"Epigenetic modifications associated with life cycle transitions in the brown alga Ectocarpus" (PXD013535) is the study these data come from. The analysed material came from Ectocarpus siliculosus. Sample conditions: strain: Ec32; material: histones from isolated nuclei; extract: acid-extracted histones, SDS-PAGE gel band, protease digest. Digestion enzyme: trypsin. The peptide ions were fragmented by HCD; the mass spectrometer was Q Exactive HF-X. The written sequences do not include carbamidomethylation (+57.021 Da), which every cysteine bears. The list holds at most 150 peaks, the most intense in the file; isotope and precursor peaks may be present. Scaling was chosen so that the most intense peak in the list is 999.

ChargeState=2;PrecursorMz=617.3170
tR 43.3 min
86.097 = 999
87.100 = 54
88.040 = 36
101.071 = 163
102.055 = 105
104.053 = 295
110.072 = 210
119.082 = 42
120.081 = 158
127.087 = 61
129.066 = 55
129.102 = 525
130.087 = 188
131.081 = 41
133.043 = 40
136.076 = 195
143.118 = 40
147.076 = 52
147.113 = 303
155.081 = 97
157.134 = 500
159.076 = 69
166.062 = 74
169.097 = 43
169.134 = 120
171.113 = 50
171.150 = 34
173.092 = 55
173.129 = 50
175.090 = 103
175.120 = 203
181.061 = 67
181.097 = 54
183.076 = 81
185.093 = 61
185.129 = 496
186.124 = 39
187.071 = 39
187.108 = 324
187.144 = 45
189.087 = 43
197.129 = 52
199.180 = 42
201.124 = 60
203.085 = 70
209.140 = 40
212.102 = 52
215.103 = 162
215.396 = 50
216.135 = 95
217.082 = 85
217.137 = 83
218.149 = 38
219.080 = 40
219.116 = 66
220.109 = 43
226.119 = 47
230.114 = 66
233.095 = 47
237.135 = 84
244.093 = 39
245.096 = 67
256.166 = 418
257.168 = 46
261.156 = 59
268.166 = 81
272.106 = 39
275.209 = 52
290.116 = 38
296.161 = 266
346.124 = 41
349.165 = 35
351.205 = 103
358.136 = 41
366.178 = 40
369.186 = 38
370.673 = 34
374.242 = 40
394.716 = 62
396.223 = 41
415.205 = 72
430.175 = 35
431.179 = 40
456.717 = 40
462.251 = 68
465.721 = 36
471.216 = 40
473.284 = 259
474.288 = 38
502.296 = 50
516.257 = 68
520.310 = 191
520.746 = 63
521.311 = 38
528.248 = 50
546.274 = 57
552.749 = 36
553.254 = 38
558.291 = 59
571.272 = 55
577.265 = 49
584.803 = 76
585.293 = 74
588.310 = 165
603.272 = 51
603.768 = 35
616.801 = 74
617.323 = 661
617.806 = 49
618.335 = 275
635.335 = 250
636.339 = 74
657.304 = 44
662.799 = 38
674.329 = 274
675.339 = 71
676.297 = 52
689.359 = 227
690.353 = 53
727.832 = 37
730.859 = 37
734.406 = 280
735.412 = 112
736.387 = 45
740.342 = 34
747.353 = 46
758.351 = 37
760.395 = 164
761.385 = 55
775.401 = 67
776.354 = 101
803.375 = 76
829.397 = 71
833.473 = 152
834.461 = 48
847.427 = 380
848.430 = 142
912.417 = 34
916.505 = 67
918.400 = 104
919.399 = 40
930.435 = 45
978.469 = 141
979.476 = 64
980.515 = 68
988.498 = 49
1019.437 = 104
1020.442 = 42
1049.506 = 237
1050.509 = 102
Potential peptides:
  AIAMSATDGLQR 99%
Mods: none
Formula: C50H88N16O18S
Intensity explained: 33%
Cleavages seen: 8 of 11
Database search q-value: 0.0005
Protein's organism: Ectocarpus siliculosus
Neutral mass: 1232.619 Da
Peak labels: 86.097 -> Imm-L/I | 87.100 -> Imm-L/I M+1 | 88.040 -> Imm-D | 101.071 -> Imm-Q | 104.053 -> Imm-M | 157.134 -> a2 | 175.120 -> y1 | 185.129 -> b2 | 256.166 -> b3 | 257.168 -> b3 M+1 | 272.106 -> internal-AMS-H2O | 290.116 -> internal-AMS | 473.284 -> y4 | 474.288 -> y4 M+1 | 588.310 -> y5 | 689.359 -> y6 | 760.395 -> y7 | 847.427 -> y8 | 848.430 -> y8 M+1 | 978.469 -> y9 | 979.476 -> y9 M+1 | 1049.506 -> y10 | 1050.509 -> y10 M+1